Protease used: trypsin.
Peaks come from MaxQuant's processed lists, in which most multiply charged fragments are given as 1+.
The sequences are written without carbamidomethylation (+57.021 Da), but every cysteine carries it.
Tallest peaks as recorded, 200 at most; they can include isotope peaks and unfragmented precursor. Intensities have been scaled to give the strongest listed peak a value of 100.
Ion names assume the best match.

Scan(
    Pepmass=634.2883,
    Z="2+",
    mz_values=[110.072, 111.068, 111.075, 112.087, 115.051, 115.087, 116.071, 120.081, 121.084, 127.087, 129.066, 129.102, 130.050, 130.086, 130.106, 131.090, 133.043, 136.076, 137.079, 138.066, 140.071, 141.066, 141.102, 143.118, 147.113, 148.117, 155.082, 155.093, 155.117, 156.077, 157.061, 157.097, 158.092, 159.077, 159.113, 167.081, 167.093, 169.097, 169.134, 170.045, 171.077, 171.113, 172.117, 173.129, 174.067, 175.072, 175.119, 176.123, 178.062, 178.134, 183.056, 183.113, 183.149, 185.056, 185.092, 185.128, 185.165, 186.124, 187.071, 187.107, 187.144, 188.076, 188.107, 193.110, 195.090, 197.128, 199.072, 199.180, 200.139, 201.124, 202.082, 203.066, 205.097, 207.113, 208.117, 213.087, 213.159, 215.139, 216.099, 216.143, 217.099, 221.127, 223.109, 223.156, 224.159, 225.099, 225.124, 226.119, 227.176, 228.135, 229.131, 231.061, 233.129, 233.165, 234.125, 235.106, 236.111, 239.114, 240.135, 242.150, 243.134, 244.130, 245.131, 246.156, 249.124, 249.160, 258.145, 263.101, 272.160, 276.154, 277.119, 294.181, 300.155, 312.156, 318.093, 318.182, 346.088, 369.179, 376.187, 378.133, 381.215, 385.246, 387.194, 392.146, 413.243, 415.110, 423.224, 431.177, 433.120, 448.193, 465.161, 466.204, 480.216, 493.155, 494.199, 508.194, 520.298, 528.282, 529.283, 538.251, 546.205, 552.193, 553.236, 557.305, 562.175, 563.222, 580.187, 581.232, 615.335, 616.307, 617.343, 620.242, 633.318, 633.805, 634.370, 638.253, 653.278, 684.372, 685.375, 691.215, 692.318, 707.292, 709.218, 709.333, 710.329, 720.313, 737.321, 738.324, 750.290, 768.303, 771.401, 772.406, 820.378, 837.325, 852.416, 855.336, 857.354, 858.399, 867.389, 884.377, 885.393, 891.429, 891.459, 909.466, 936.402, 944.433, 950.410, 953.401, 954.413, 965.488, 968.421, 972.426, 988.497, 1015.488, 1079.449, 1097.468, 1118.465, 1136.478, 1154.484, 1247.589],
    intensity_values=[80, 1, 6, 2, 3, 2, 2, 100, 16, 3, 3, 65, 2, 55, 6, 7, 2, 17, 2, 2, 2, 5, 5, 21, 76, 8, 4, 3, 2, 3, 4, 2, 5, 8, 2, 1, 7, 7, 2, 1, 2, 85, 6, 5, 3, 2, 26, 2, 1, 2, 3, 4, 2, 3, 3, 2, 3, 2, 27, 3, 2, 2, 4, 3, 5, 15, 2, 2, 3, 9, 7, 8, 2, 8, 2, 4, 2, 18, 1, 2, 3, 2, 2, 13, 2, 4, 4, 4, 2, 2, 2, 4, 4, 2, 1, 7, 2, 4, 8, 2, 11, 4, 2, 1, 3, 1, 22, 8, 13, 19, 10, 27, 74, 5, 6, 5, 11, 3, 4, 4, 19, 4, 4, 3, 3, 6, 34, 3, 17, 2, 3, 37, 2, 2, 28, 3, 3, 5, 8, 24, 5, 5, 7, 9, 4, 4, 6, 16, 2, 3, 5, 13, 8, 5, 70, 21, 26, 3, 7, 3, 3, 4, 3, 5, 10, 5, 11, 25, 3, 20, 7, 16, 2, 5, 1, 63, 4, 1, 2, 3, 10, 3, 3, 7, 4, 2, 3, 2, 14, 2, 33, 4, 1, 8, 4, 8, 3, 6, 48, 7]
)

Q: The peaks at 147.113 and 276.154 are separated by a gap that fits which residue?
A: The distance between the peaks is 129.041, which fits the residue mass of glutamate (E), 129.043.

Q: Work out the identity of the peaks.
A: 147.113 y1 +K; 276.154 y2 +E; 423.224 y3 +F; 538.251 y4 +D; 653.278 y5 +D; 768.303 y6 +D; 855.336 y7 +S; 968.421 y8 +L; 1097.468 y9 +E; 1154.484 y10 +G; 171.113 b2 +IG; 300.155 b3 +E; 413.243 b4 +L; 129.102 y1-H2O; 130.086 y1-NH3; 258.145 y2-H2O; 750.290 y6-H2O; 837.325 y7-H2O; 950.410 y8-H2O; 1079.449 y9-H2O; 1136.478 y10-H2O; 143.118 a2; 272.160 a3; 385.246 a4; 159.077 int. GE-CO; 173.129 int. LS-CO; 175.072 int. SD-CO; 183.113 int. LS-H2O; 185.056 int. SD-H2O; 187.071 int. GE; 201.124 int. LS; 203.066 int. SD; 215.139 int. EL-CO; 225.124 int. EL-H2O; 231.061 int. DD; 235.106 int. DF-CO; 243.134 int. EL; 249.124 int. FE-CO; 263.101 int. DF; 277.119 int. FE; 318.093 int. SDD; 346.088 int. DDD; 378.133 int. DDF; 392.146 int. DFE; 431.177 int. LSDD; 433.120 int. SDDD; 493.155 int. DDDF; 120.081 immonium F; 121.084 immonium F M+1; 130.106 y1-H2O M+1; 131.090 y1-NH3 M+1; 148.117 y1 M+1; 172.117 b2 M+1; 188.076 int. GE M+1; 216.143 int. EL-CO M+1; 236.111 int. DF-CO M+1

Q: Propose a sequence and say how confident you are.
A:
1) IGELSDDDFEK | 99%

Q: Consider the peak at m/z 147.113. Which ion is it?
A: m/z 147.113 is identified as y1, representing the last residue (K), charge 1+.

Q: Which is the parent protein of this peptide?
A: mitogen-activated protein kinase kinase (LOC118273981, A0A9R0F6M8, Spodoptera frugiperda), residues 82 to 92 (not unique: other genes encoding it, 1).

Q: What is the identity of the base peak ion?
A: The peak at m/z 120.081 is assigned to immonium F, which represents the immonium ion of phenylalanine.

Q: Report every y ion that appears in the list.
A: y1, y2, y3, y4, y5, y6, y7, y8, y9 and y10.